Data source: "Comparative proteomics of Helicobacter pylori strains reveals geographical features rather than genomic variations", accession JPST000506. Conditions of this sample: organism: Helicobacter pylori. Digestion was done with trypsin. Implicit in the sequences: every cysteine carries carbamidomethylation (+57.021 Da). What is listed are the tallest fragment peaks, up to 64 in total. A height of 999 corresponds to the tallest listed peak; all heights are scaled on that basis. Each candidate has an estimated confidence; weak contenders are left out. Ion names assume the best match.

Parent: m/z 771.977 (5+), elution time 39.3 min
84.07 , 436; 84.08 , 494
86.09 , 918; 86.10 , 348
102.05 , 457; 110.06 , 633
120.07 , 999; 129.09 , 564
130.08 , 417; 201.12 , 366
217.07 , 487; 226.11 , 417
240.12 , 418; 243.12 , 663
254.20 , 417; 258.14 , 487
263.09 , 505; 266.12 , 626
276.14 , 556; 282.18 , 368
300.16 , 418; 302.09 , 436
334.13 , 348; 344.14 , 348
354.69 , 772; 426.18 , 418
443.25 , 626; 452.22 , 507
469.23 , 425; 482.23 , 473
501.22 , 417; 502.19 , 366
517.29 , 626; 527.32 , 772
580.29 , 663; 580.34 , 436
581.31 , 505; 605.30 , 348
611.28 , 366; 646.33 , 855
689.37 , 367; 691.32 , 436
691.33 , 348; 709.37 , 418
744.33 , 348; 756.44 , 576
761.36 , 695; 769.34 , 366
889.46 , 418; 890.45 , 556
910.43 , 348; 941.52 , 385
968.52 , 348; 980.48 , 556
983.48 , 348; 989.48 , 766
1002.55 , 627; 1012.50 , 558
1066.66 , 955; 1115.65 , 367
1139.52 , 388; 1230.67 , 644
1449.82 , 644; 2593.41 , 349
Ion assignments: y5 at 517.29 | y7 at 761.36 | y8 at 889.46 | y9 at 1002.55 | y11 at 1230.67 | y12^2 at 689.37 | y18^2 at 983.48 | y28^3 at 1012.50 | b17^2 at 910.43 | b19^2 at 989.48 | y4-17 at 443.25 | y7-17 at 744.33 | b19-18^2 at 980.48 | int IEG at 300.16 | immonium K-17 at 84.08 | immonium L/I at 86.09
Plausible peptides:
1. KGVSAHQITTGEACHLEASMIEGAFDLLKDEGALEK 90%
PTMs: only the fixed ones; Chemical formula: C165H267N45O57S2; Matched intensity: 27%; Bond coverage: 10 of 35; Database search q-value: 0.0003; Protein: Hydrogenase/urease maturation factor HypB (hypB, O25560); Location: 93-128; Organism: Helicobacter pylori